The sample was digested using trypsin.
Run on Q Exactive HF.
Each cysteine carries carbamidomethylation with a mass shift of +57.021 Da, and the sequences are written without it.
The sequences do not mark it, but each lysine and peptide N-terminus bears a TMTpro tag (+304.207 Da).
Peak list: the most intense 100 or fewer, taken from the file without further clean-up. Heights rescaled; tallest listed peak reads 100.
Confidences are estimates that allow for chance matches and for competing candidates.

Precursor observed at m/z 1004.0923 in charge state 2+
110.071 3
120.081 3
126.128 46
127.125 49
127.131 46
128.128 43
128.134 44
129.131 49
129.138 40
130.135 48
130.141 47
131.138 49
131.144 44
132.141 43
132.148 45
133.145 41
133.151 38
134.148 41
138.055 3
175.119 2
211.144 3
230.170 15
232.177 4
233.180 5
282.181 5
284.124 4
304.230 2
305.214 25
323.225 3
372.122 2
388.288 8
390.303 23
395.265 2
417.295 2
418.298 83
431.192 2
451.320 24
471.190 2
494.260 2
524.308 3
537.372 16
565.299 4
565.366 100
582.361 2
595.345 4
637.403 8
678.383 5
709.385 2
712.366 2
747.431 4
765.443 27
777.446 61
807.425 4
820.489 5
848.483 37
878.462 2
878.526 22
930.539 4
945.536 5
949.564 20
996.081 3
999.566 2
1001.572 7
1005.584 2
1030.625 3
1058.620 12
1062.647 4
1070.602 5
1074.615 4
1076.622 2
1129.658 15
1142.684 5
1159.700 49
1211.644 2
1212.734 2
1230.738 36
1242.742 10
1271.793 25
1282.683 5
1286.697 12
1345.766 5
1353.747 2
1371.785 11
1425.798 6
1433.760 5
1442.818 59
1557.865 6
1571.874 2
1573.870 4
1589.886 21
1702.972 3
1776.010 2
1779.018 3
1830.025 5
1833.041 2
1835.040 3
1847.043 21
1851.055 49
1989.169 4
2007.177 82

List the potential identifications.
LFPDAPLALEANK (prob. 99%)

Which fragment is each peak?
- 120.081: F immonium
- 126.128: reporter
- 127.125: reporter
- 127.131: reporter
- 128.128: reporter
- 128.134: reporter
- 129.131: reporter
- 129.138: reporter
- 130.135: reporter
- 130.141: reporter
- 131.138: reporter
- 131.144: reporter
- 132.141: reporter
- 132.148: reporter
- 133.145: reporter
- 133.151: reporter
- 134.148: reporter
- 211.144: internal-PL
- 282.181: internal-APL
- 284.124: internal-PDA
- 305.214: tag ion
- 390.303: a1
- 395.265: internal-PLAL
- 418.298: b1
- 431.192: internal-FPDA
- 451.320: y1
- 494.260: internal-PDAPL
- 524.308: internal-PLALE
- 537.372: a2
- 565.299: internal-PDAPLA
- 565.366: b2
- 595.345: internal-PLALEA
- 747.431: y4-H2O
- 765.443: y4
- 777.446: b4
- 820.489: a5
- 848.483: b5
- 878.526: y5
- 945.536: b6
- 949.564: y6
- 1030.625: a7
- 1058.620: b7
- 1062.647: y7
- 1129.658: b8
- 1142.684: y8-NH3
- 1159.700: y8
- 1212.734: y9-H2O
- 1230.738: y9
- 1242.742: b9
- 1345.766: y10
- 1371.785: b10
- 1425.798: y11-NH3
- 1442.818: b11
- 1571.874: y12-H2O
- 1589.886: y12
- 2007.177: prec

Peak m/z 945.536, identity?
m/z: 945.536 | Ion: b6 | Description: the first 6 residues (LFPDAP), charge 1+

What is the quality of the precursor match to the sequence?
The calculated m/z comes out at 1004.0922, for an error of +0.1 ppm.

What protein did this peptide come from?
Interleukin enhancer-binding factor 3 (Ilf3, Q9JIL3), residues 588 to 600.